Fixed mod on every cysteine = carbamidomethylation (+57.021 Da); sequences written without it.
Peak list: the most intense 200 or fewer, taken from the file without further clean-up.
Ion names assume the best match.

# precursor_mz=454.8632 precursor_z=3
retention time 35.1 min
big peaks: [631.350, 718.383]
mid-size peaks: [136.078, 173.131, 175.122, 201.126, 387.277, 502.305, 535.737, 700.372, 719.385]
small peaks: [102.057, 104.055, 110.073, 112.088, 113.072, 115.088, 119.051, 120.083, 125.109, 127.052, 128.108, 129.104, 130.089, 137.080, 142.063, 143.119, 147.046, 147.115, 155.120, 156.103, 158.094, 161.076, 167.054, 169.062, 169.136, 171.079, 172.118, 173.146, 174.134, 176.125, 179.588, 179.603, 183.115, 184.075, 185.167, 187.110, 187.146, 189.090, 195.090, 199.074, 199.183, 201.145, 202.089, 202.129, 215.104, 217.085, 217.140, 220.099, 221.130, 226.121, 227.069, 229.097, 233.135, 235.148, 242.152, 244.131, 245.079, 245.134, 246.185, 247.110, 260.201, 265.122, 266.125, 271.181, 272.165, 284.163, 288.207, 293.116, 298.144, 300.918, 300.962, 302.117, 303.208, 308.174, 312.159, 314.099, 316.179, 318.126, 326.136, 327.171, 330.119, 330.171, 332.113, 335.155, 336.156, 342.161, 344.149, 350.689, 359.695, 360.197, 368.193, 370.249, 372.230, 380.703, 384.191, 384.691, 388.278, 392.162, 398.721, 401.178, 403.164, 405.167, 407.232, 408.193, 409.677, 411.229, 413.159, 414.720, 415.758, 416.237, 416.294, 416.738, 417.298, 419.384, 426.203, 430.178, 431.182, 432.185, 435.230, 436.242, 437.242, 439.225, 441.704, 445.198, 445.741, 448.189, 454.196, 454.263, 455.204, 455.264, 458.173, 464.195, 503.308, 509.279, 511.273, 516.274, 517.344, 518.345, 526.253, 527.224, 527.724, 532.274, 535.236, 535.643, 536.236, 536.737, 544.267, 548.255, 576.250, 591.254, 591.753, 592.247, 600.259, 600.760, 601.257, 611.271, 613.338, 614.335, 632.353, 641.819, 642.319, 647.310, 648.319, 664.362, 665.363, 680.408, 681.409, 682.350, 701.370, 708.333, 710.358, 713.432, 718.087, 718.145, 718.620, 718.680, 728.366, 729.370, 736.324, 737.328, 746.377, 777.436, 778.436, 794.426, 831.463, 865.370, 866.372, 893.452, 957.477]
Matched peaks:
136.08: imm(Y)
535.74: y8++
175.12: y1+
600.26: y9++
536.24: y8++ M+1
265.12: a2+
600.76: y9++ M+1
335.16: y2+
591.25: y9-H2O++
120.08: imm(F)
536.74: y8++ M+2
601.26: y9++ M+2
104.06: imm(M)
384.19: y5++
865.37: y6-NH3+
293.12: b2+
158.09: y1-NH3+
591.75: y9-H2O++ M+1
137.08: imm(Y) M+1
611.27: y4+
441.70: y6++
527.22: y8-NH3++
384.69: y5++ M+1
112.09: imm(R-NH3)
464.20: y3+
318.13: y2-NH3+
527.72: y8-NH3++ M+1
266.13: a2+ M+1
866.37: y6-NH3+ M+1
336.16: y2+ M+1
176.13: y1+ M+1
Putative peptide: YEGMDRFECR, probable, 90%
Modifications: only the fixed ones
Elemental formula: C56H83N17O19S2
Precursor error: +13.6 ppm
Intensity explained: 14%
Bond coverage: 8 of 9
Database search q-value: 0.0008

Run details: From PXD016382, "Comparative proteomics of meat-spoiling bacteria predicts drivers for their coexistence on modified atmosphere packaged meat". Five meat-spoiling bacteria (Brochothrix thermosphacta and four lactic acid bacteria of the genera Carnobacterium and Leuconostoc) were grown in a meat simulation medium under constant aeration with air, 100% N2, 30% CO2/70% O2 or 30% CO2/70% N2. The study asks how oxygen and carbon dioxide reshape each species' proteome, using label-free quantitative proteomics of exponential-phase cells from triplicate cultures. Sample conditions: material: bacterial cells; medium: meat simulation medium; time: exponential growth phase. Protease: trypsin. The instrument was Q Exactive HF-X, and the fragmentation method was HCD.